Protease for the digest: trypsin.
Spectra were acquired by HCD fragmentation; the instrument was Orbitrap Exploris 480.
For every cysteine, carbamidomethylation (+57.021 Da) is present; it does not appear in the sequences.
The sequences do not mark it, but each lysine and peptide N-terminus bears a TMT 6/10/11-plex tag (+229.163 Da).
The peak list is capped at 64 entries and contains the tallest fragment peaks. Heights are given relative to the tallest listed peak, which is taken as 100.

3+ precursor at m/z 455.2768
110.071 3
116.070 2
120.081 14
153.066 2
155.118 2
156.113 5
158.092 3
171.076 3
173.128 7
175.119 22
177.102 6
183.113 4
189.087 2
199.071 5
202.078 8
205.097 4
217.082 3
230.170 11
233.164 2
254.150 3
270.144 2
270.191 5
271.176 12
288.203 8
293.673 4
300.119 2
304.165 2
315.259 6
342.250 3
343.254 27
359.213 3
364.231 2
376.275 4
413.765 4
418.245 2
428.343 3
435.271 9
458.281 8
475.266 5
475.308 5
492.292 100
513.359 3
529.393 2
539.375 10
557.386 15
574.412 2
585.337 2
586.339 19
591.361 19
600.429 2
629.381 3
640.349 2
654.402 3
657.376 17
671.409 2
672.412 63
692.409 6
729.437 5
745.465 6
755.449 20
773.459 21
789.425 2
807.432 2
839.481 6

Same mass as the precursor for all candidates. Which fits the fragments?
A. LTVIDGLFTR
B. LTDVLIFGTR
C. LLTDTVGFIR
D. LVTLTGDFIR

Pick C, LLTDTVGFIR. Matched b and y ions by option: 2 for A, 2 for B, 11 for C and 5 for D.

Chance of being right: 0.99
What each peak is: 120.081 F immonium; 158.092 y1-NH3; 175.119 y1; 177.102 int. GF-CO; 189.087 int. TD-CO; 199.071 int. TD-H2O; 205.097 int. GF; 217.082 int. TD; 230.170 cleaved tag; 270.191 y2-H2O; 271.176 y2-NH3; 288.203 y2; 304.165 int. VGF; 315.259 a1; 343.254 b1; 418.245 y3-NH3; 428.343 a2; 435.271 y3; 475.266 y4-NH3; 492.292 y4; 529.393 a3; 539.375 b3-H2O; 557.386 b3; 591.361 y5; 654.402 b4-H2O; 672.412 b4; 692.409 y6; 745.465 a5; 755.449 b5-H2O; 773.459 b5; 789.425 y7-H2O; 807.432 y7